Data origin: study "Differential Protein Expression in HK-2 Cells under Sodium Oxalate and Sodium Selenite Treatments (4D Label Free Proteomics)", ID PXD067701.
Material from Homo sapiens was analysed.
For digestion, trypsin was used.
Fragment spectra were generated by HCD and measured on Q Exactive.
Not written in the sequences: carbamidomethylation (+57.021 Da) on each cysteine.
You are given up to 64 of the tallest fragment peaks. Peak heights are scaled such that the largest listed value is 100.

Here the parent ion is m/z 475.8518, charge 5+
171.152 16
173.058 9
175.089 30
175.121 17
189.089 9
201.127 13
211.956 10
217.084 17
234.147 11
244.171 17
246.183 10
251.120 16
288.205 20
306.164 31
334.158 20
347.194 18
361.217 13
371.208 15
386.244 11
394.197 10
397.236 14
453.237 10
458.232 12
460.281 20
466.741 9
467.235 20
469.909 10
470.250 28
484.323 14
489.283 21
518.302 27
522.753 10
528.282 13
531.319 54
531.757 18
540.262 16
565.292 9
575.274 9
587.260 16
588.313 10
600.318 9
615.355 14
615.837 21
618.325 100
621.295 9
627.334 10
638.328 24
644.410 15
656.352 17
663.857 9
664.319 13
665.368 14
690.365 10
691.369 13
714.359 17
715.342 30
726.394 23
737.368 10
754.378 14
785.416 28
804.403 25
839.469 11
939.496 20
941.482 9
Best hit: EEKEQHGLQLQSEINQLHSK (90%)
Modified residues: none
Calculated monoisotopic mass: 2374.1877 Da
Explained intensity: 12%
Bond coverage: 7 of 19
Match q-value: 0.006
Taxon: Homo sapiens
Order taken from the database: E1-Q9, L10-Q11, N15-L17, S19-K20
Annotated peaks:
171.152 16 unassigned
173.058 9 unassigned
175.089 30 unassigned
175.121 17 unassigned
189.089 9 unassigned
201.127 13 unassigned
211.956 10 unassigned
217.084 17 unassigned
234.147 11 y2
244.171 17 unassigned
246.183 10 unassigned
251.120 16 unassigned
288.205 20 unassigned
306.164 31 unassigned
334.158 20 unassigned
347.194 18 unassigned
361.217 13 unassigned
371.208 15 y3
386.244 11 unassigned
394.197 10 unassigned
397.236 14 unassigned
453.237 10 unassigned
458.232 12 unassigned
460.281 20 unassigned
466.741 9 unassigned
467.235 20 b8-18^2
469.909 10 b12^3
470.250 28 unassigned
484.323 14 unassigned
489.283 21 unassigned
518.302 27 unassigned
522.753 10 unassigned
528.282 13 y9^2
531.319 54 unassigned
531.757 18 b9-17^2
540.262 16 b9^2
565.292 9 unassigned
575.274 9 unassigned
587.260 16 unassigned
588.313 10 unassigned
600.318 9 unassigned
615.355 14 unassigned
615.837 21 unassigned
618.325 100 unassigned
621.295 9 unassigned
627.334 10 unassigned
638.328 24 unassigned
644.410 15 unassigned
656.352 17 unassigned
663.857 9 unassigned
664.319 13 unassigned
665.368 14 unassigned
690.365 10 unassigned
691.369 13 unassigned
714.359 17 unassigned
715.342 30 unassigned
726.394 23 y6
737.368 10 unassigned
754.378 14 unassigned
785.416 28 unassigned
804.403 25 unassigned
839.469 11 y7
939.496 20 unassigned
941.482 9 unassigned